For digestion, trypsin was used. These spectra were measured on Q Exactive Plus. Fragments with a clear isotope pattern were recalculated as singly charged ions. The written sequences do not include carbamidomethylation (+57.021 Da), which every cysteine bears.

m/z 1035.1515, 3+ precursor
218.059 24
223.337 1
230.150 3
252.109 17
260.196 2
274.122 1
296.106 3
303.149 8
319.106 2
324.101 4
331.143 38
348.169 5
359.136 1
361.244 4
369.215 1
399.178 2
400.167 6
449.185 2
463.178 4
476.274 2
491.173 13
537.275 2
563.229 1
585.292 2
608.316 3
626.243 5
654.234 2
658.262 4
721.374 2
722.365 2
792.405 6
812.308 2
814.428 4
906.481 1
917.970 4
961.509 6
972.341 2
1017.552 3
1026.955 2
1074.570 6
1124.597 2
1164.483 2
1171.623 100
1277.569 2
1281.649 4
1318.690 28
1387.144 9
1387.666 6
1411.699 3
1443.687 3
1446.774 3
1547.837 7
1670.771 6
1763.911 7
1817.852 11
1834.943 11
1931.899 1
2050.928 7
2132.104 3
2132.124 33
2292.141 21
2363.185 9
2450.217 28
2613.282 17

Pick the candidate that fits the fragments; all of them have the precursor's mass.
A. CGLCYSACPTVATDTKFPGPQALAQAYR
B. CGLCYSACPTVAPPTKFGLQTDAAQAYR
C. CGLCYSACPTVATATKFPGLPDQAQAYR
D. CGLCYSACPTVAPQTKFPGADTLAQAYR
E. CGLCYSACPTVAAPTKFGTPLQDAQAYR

(A)
Per candidate, the matched b and y ions number 24 for A, 18 for B, 18 for C, 18 for D and 18 for E.

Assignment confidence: 0.99
Peaks accounted for:
  218.06 b2
  230.15 TK internal
  274.12 LC internal
  296.11 CY-CO internal
  303.15 a3
  319.11 SAC internal
  324.10 CY internal
  331.14 b3
  359.14 CPT internal
  369.22 PTVA internal
  463.18 a4
  491.17 b4
  537.28 y4
  585.29 PTVATD internal
  608.32 y5
  626.24 a5
  654.23 b5
  812.31 b7
  917.97 y17++
  972.34 b8
  1017.55 y9
  1074.57 y10
  1171.62 y11
  1318.69 y12
  1387.14 y25++
  1443.69 y26++
  1446.77 y13
  1547.84 y14
  1763.91 y16
  1834.94 y17
  2132.10 y20
  2292.14 y21
  2363.19 y22
  2450.22 y23
  2613.28 y24